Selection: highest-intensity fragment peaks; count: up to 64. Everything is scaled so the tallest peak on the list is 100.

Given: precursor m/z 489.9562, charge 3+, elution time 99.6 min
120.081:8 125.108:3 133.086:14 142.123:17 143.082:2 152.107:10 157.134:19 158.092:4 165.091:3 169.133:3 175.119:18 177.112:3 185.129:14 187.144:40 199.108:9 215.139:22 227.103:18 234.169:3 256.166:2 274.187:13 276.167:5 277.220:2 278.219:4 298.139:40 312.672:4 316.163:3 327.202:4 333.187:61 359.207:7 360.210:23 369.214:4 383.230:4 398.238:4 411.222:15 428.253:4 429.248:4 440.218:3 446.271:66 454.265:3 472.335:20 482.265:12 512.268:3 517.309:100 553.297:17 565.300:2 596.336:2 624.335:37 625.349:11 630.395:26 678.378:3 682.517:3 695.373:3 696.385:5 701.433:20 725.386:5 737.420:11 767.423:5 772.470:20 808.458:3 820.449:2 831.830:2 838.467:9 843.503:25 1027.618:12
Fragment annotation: 175.119 = y1 +R; 276.167 = y2 +T; 333.187 = y3 +G; 446.271 = y4 +L; 517.309 = y5 +A; 630.395 = y6 +L; 701.433 = y7 +A; 772.470 = y8 +A; 843.503 = y9 +A; 1027.618 = y11 +AI; 215.139 = b2 +LT; 512.268 = b5 +PEA; 625.349 = b6 +I; 696.385 = b7 +A; 767.423 = b8 +A; 838.467 = b9 +A; 158.092 = y1-NH3; 316.163 = y3-NH3; 428.253 = y4-H2O; 429.248 = y4-NH3; 678.378 = b7-H2O; 820.449 = b9-H2O; 187.144 = a2; 143.082 = int(AA); 157.134 = int(AI-CO); 185.129 = int(AI); 199.108 = int(TP); 227.103 = int(PE); 256.166 = int(AIA); 298.139 = int(PEA); 327.202 = int(AIAA); 411.222 = int(PEAI); 553.297 = int(PEAIAA)
Possible identities:
1. LTPEAIAAALALGTR 0.99
Mods: none
Theoretical neutral mass: 1466.8457 Da
Error: +0.7 ppm
Explained intensity: 72%
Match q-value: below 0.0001
Order not shown by the fragments: L1-T2, P3-E4

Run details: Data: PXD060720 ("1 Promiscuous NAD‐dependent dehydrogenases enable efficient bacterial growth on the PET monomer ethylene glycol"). Sample source (organism): Paracoccus denitrificans SD1. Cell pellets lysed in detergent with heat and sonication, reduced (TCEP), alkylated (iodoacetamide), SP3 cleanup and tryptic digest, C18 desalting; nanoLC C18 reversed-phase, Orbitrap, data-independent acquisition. Conditions of this sample: material: cells. Digestion: trypsin. Which instrument and fragmentation? Orbitrap Exploris 480 and HCD.